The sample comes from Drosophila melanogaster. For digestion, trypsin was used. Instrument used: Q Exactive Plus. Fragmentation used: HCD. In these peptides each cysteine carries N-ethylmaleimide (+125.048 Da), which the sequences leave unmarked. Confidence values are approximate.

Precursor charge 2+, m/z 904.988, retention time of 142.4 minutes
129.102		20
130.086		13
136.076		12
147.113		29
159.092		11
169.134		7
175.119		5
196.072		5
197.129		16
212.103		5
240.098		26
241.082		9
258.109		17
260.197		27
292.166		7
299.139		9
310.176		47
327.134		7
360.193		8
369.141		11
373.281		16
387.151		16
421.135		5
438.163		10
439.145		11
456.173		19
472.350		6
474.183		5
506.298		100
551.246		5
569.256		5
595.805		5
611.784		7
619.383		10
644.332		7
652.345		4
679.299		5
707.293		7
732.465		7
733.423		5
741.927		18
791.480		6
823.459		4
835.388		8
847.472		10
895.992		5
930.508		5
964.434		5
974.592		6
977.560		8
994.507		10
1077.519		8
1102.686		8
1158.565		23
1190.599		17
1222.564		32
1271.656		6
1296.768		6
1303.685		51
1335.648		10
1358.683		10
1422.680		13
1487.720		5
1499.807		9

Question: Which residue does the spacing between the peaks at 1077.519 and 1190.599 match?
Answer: Peak-to-peak difference 113.080; matches leucine or isoleucine (L/I), residue mass 113.084.

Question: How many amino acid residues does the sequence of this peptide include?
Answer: Peptide length = 14 residues.

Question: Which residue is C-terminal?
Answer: Lysine (K)

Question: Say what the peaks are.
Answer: 147.113 (y1 +K), 310.176 (y2 +Y), 506.298 (y4 +PV), 619.383 (y5 +I), 732.465 (y6 +L), 974.592 (y8 +EI), 1102.686 (y9 +K), 1296.768 (y11 +GH), 741.927 (y12++ +W), 823.459 (y13++ +Y), 327.134 (b2 +YY), 707.293 (b5 +WGH), 835.388 (b6 +K), 964.434 (b7 +E), 1077.519 (b8 +I), 1190.599 (b9 +L), 595.805 (b9++), 1303.685 (b10 +I), 652.345 (b10++), 1499.807 (b12 +PV), 129.102 (y1-H2O), 130.086 (y1-NH3), 292.166 (y2-H2O), 299.139 (a2), 679.299 (a5), 895.992 (p-H2O++), 169.134 (PV-CO internal), 197.129 (PV internal), 360.193 (PVY internal), 136.076 (imm Y), 159.092 (imm W)

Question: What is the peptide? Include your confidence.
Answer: YYWGHKEILIPVYK
P(correct): 99%

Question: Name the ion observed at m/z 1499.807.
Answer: For m/z 1499.807, the assignment is b12: the first 12 residues (YYWGHKEILIPV), charge 1+.

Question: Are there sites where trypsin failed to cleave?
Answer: Cleavage was missed after K6, for a total of 1.

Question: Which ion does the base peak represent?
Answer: The ion y4 accounts for m/z 506.298: the last 4 residues (PVYK), charge 1+.

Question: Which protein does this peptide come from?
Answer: ATP-citrate synthase (Q6AWP8), residues 553 to 566; number of other genes with the same peptide: 1.